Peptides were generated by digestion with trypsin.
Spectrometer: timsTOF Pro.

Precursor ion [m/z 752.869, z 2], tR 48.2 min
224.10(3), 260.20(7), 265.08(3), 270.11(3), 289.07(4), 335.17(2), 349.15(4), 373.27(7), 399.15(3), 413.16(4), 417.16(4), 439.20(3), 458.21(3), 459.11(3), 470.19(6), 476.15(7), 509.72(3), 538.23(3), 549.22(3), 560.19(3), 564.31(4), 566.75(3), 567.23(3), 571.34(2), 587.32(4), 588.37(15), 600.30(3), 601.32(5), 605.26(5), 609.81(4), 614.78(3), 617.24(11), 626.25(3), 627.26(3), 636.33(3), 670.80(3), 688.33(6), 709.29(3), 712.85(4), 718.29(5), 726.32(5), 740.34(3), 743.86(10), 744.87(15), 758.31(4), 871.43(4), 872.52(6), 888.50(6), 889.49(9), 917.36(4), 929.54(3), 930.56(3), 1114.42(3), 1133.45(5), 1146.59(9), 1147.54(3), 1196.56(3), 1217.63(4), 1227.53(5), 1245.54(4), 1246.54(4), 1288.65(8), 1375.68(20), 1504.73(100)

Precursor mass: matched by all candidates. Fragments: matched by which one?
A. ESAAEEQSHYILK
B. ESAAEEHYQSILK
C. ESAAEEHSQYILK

Selected: B, ESAAEEHYQSILK. Matched b and y fragment ions: 9 for A, 11 for B and 9 for C.

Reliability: high, 99%
Explained peaks: y2+ at 260.20, b3-H2O+ at 270.11, y3+ at 373.27, b5-H2O+ at 470.19, y5-NH3+ at 571.34, y5+ at 588.37, y10-H2O++ at 600.30, b6+ at 617.24, y11-NH3++ at 636.33, b12-H2O++ at 670.80, p-H2O++ at 743.86, y7+ at 888.50, b8+ at 917.36, y9+ at 1146.59, y10+ at 1217.63, b11-H2O+ at 1227.53, b11+ at 1245.54, b11+ 13C at 1246.54, y11+ at 1288.65, y12+ at 1375.68, p+ at 1504.73